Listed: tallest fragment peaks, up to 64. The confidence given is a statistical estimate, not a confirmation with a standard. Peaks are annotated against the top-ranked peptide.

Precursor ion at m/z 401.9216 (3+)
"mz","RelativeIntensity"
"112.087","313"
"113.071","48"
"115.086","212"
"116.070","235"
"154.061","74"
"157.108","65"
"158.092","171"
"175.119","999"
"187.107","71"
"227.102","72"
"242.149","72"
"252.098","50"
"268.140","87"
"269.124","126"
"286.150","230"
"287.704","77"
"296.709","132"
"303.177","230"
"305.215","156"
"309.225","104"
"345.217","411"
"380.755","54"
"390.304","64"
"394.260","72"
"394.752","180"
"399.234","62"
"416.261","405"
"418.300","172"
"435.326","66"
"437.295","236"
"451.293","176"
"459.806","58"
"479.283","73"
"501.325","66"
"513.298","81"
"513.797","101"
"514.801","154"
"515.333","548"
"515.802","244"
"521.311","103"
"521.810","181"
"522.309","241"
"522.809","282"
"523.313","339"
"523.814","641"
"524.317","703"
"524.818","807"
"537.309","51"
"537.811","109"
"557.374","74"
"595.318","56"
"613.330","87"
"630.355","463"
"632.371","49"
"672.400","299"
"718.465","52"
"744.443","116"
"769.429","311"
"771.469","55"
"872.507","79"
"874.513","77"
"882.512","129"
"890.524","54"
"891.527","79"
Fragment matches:
* 112.087 = imm(R-17)
* 157.108 = y1-18
* 158.092 = y1-17
* 175.119 = y1
* 242.149 = int LQ
* 286.150 = y2-17
* 287.704 = b2^2
* 303.177 = y2
* 305.215 = tag ion
* 345.217 = b3^2
* 390.304 = a1
* 394.752 = b4^2
* 399.234 = y3-17
* 416.261 = y3
* 418.300 = b1
* 451.293 = b5^2
* 515.333 = y4
* 557.374 = b2-17
* 613.330 = y5-17
* 630.355 = y5
* 672.400 = b3-17
* 769.429 = y6-17
* 771.469 = b4-17
Plausible peptides: {"(tmtpro)-LRDVLQR": 0.99}
Explained intensity: 46%; Bonds covered: 6 of 6; Measured neutral mass: 1202.743 Da; Order not shown by the fragments: none

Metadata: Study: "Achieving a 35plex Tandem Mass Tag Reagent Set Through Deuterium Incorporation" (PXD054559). The sample was taken from Homo sapiens. Recorded for this sample: material: cells. Enzyme: trypsin. The fragmentation method was HCD.